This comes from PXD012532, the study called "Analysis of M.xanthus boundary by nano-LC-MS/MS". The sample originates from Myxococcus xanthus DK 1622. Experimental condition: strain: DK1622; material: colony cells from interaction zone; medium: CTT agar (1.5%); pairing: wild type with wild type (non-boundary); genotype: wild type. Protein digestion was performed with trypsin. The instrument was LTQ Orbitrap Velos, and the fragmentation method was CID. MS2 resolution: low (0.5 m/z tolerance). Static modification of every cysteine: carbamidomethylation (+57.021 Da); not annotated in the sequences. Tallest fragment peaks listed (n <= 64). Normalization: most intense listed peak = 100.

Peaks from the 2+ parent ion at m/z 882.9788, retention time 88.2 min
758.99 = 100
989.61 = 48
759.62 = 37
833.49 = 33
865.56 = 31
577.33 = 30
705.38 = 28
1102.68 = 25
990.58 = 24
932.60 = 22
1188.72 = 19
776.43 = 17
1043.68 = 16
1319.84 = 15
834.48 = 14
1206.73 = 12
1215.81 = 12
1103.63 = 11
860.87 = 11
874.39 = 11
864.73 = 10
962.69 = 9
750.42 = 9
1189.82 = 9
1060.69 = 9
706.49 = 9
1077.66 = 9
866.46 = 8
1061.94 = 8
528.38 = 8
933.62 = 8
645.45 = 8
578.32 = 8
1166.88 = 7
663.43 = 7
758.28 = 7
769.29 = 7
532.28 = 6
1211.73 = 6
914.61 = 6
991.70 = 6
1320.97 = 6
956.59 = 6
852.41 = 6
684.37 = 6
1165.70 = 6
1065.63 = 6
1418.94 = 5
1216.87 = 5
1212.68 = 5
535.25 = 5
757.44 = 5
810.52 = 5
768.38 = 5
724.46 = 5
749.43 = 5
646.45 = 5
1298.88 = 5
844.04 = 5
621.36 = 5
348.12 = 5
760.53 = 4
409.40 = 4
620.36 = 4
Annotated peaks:
  409.40 y3
  532.28 b5-H2O
  577.33 y5
  578.32 y5 13C
  645.45 b6-H2O
  663.43 b6
  705.38 y6
  706.49 y6 13C
  758.99 y14++
  776.43 b7
  833.49 y7 or b8
  932.60 y8 or b9
  989.61 y9
  990.58 y9 13C
  1043.68 b10-NH3
  1060.69 b10
  1102.68 y10
  1103.63 y10 13C
  1188.72 b11
  1189.82 b11 13C
  1215.81 y11
  1216.87 y11 13C
Suggested sequence: FTPGFIIGVQQPASFR
Confidence: 0.50
Next best: FTPGFILGVQQPASFR 0.50
Observed mass: 1763.943 Da